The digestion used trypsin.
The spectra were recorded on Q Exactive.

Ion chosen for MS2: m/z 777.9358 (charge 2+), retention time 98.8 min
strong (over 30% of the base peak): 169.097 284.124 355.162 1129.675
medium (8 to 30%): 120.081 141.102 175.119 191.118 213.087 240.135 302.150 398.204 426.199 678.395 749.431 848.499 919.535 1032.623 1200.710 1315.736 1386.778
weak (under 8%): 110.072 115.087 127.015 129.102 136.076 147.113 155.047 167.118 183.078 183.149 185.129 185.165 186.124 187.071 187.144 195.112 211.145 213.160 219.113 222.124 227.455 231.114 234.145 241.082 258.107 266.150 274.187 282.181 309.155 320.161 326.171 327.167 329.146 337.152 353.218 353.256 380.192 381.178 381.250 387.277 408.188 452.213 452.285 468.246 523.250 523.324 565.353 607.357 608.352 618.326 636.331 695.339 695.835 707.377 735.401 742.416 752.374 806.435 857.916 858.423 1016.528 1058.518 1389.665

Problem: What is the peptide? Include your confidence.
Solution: APADAPLAVAAGYIVR
Conf.: confident

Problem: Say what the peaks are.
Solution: 136.076 is imm. Y, 141.102 is a2, 169.097 is b2, 175.119 is y1, 183.149 is internal PL-CO, 185.129 is internal LA, 185.165 is internal IV-CO, 187.071 is internal AD, 211.145 is internal PL, 213.160 is internal IV, 222.124 is b3-H2O, 240.135 is b3, 258.107 is internal ADA, 274.187 is y2, 282.181 is internal APL, 284.124 is internal PAD, 327.167 is a4, 337.152 is b4-H2O, 353.218 is internal APLA, 355.162 is b4, 381.250 is internal PLAV, 398.204 is a5, 408.188 is b5-H2O, 426.199 is b5, 452.213 is internal PADAP, 452.285 is internal PLAVA, 523.250 is b6, 523.324 is internal PLAVAA, 607.357 is y5, 618.326 is b7-H2O, 636.331 is b7, 678.395 is y6, 707.377 is b8, 742.416 is y15^2, 749.431 is y7, 806.435 is b9, 848.499 is y8, 919.535 is y9, 1032.623 is y10, 1129.675 is y11, 1200.710 is y12, 1315.736 is y13, 1386.778 is y14

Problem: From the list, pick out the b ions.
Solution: b2, b3, b4, b5, b6, b7, b8 and b9.

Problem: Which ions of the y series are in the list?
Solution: y1, y2, y5, y6, y7, y8, y9, y10, y11, y12, y13, y14 and y15.

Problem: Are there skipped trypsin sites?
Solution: The peptide contains none.

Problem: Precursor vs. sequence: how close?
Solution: Since the calculated m/z is 777.9356, the error works out to +0.3 ppm.